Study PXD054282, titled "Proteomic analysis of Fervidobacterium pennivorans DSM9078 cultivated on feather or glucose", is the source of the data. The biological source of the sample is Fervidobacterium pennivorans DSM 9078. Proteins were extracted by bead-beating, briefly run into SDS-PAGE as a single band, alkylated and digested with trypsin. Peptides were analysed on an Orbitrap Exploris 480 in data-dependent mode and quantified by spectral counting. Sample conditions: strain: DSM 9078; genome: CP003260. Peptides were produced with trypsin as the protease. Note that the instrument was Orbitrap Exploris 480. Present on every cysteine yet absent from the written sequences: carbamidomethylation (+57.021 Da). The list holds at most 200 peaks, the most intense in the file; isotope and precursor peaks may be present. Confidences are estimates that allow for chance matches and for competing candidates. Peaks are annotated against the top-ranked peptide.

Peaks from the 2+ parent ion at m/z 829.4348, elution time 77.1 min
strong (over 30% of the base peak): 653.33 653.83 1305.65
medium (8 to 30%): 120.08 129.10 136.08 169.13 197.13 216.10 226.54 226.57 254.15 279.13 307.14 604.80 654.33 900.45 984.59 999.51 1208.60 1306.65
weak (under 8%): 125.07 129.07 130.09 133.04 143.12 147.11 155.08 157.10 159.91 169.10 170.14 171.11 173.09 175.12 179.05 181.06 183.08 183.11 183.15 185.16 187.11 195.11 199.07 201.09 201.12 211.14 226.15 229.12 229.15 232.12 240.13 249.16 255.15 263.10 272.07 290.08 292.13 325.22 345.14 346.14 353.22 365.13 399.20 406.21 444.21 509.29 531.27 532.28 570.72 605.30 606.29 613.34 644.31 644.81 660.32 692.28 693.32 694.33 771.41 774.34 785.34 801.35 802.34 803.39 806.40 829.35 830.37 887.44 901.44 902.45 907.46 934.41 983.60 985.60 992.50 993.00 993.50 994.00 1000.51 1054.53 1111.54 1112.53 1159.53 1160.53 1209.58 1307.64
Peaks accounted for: 120.08 [Imm-F]; 129.10 [a2]; 130.09 [y1-NH3]; 133.04 [Imm-C(cam)]; 147.11 [y1]; 155.08 [int(PG)]; 157.10 [b2]; 169.13 [int(VP-CO)]; 170.14 [int(VP-CO) iso1]; 173.09 [int(AE-CO)]; 183.08 [int(AE-H2O)]; 183.11 [int(IS-H2O)]; 195.11 [int(PP)]; 197.13 [int(VP)]; 201.09 [int(AE)]; 201.12 [int(IS)]; 226.15 [a3]; 229.12 [int(EV)]; 254.15 [b3]; 255.15 [b3 iso1]; 307.14 [y2]; 325.22 [a4]; 353.22 [b4]; 399.20 [int(PPGF)]; 406.21 [y3]; 604.80 [y11(2+)]; 605.30 [y11(2+) iso1]; 606.29 [y5]; 613.34 [int(PPGFTI)]; 644.31 [y12-H2O(2+)]; 644.81 [y12-NH3(2+)]; 653.33 [y12(2+)]; 653.83 [y12(2+) iso1]; 654.33 [y12(2+) iso2]; 693.32 [y6]; 694.33 [y6 iso1]; 806.40 [y7]; 907.46 [y8]; 1054.53 [y9]; 1111.54 [y10]; 1208.60 [y11]; 1305.65 [y12]; 1306.65 [y12 iso1]
Candidate sequences:
#1 GVPVPPGFTISAEVCK [0.99]
Chemical formula: C75H120N18O22S | Bond coverage: 13 of 15 | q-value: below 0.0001 | Taxon: Fervidobacterium pennivorans | Measured neutral mass: 1656.855 Da | Termini: one end was not made by the enzyme | Stretches of unproven order: G1-V2, A12-E13